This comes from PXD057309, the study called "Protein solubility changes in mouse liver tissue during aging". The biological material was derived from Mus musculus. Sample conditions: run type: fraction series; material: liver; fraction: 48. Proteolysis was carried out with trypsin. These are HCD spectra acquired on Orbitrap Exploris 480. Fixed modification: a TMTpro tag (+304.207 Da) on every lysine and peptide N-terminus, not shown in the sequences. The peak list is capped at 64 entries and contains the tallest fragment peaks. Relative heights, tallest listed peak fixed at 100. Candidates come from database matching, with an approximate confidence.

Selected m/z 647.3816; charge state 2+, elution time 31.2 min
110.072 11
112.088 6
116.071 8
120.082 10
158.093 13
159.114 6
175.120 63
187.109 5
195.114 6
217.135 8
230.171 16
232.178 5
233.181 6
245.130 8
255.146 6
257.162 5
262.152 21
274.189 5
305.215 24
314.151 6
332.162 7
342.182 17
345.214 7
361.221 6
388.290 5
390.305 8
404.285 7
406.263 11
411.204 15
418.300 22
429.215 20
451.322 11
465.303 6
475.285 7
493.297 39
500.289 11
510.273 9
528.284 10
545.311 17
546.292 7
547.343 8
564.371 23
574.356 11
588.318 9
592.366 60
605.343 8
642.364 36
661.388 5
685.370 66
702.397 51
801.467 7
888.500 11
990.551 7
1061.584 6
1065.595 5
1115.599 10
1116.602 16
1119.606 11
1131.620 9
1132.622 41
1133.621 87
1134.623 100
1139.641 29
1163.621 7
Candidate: TSVPPFSVR
Certainty: confident, 99%
Modifications: only the fixed ones | Elemental formula: C53[13C]7H97N13[15N]2O16 | Calculated monoisotopic mass: 1292.7413 Da | Matched intensity: 45% | Bond coverage: 7 of 8 | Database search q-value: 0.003 | Observed mass: 1292.749 Da | Order not shown by the fragments: P5-F6
Peak assignments: 175.120 [y1], 274.189 [y2], 361.221 [y3], 605.343 [y5], 702.397 [y6], 801.467 [y7], 888.500 [y8], 406.263 [b1], 493.297 [b2], 592.366 [b3], 158.093 [y1-17], 257.162 [y2-17], 588.318 [y5-17], 685.370 [y6-17], 475.285 [b2-18], 574.356 [b3-18], 465.303 [a2], 564.371 [a3], 314.151 [internal-PFS-18], 332.162 [internal-PFS], 342.182 [internal-PPF], 429.215 [internal-PPFS], 528.284 [internal-PPFSV], 112.088 [imm R-17], 120.082 [imm F], 305.215 [cleaved tag]